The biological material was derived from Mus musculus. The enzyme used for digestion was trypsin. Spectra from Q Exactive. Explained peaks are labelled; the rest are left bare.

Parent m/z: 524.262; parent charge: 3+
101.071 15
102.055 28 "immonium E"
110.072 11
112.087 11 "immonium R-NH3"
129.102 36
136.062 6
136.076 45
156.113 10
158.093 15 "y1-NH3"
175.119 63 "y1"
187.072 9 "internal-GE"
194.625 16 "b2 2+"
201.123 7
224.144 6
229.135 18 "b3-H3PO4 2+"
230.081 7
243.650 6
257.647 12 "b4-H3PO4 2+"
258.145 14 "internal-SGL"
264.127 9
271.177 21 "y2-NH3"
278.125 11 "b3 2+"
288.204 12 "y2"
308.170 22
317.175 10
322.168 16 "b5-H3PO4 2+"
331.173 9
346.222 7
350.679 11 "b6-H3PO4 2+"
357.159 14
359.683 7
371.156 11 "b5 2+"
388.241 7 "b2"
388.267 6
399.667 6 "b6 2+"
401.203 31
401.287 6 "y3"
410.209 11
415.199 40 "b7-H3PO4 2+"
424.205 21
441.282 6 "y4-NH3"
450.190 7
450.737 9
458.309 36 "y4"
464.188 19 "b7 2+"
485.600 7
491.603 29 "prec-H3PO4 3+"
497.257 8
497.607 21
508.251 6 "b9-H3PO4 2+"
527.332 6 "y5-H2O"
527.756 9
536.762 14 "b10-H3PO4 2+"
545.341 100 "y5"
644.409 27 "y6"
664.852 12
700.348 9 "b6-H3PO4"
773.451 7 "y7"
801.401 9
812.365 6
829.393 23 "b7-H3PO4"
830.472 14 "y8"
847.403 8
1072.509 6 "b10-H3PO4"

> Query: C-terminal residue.
R, arginine.

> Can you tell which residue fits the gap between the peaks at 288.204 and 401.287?
A difference of 113.083 is observed; it matches leucine or isoleucine (L/I), residue mass 113.084.

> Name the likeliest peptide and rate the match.
[+144.1021]-SRS[+79.9663]GEGEVSGLLR, probability 98%

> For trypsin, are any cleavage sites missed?
The count is 1, after R2.

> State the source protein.
Transcription intermediary factor 1-beta (Trim28, Q62318), residues 471 to 483.

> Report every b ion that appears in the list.
b2, b3, b5, b6 and b7.